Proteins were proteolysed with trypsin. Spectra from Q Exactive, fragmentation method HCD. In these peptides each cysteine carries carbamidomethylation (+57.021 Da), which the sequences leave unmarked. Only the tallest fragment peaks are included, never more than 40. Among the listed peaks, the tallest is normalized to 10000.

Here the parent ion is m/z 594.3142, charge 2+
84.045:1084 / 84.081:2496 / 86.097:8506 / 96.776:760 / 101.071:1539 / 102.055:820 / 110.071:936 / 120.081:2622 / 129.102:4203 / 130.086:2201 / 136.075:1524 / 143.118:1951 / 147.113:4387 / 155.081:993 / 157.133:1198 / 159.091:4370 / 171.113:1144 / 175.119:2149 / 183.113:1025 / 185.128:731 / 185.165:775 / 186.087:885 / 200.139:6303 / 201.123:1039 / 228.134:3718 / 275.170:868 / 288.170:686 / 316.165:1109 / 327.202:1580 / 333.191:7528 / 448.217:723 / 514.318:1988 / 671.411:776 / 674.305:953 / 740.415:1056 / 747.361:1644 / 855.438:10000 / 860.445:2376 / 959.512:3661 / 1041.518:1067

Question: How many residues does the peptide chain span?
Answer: Number of residues: 9.

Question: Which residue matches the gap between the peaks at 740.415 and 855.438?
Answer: Between the peaks lies a gap of 115.023, matching aspartate (D), for which the residue mass is 115.027.

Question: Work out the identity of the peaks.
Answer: 147.113 = y1; 333.191 = y2; 448.217 = y3; 674.305 = y5; 514.318 = b4; 740.415 = b6; 855.438 = b7; 1041.518 = b8; 129.102 = y1-18; 130.086 = y1-17; 316.165 = y2-17; 84.045 = imm. E-18; 84.081 = imm. K-17; 86.097 = imm. L/I; 102.055 = imm. E; 159.091 = imm. W

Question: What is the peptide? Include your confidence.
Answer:
1. RLLMPEDWK - firm, 99%
Probable second peptide in the scan: NIVLNEISER (2+), giving 175.119 = y1; 228.134 = b2; 327.202 = b3; 747.361 = y6; 860.445 = y7; 959.512 = y8